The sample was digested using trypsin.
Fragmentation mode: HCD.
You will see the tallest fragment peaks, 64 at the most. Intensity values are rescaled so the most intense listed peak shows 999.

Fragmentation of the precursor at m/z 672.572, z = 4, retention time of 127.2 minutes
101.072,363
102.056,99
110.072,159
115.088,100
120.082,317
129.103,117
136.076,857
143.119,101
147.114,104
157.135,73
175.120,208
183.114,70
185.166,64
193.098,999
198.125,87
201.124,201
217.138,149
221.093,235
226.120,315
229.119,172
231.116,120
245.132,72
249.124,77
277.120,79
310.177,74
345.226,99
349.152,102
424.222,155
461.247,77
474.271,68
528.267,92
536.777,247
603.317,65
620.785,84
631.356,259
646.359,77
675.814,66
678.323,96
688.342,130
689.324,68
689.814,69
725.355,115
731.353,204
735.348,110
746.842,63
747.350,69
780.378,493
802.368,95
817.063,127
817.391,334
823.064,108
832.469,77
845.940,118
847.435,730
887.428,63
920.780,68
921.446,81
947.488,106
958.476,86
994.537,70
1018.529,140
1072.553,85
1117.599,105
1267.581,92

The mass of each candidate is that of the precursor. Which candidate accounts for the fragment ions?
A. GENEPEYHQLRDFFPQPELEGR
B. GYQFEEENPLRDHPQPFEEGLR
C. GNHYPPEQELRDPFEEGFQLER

Candidate B.

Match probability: 99%
Interpreted peaks: immonium Q (101.07), immonium E (102.06), immonium H (110.07), immonium F (120.08), immonium Y (136.08), y1 (175.12), a2 (193.10), int PQ-CO (198.13), b2 (221.09), int PQ (226.12), int PF (245.13), int FE-CO (249.12), int FE (277.12), y3 (345.23), b3 (349.15), y7(2+) (424.22), y4 (474.27), y9-NH3(2+) (528.27), y9(2+) (536.78), y5 (603.32), y17(3+) (688.34), y18(3+) (731.35), y19(3+) (780.38), y20(3+) (823.06), y14(2+) (845.94), y7 (847.44), y8-NH3 (958.48), y9 (1072.55)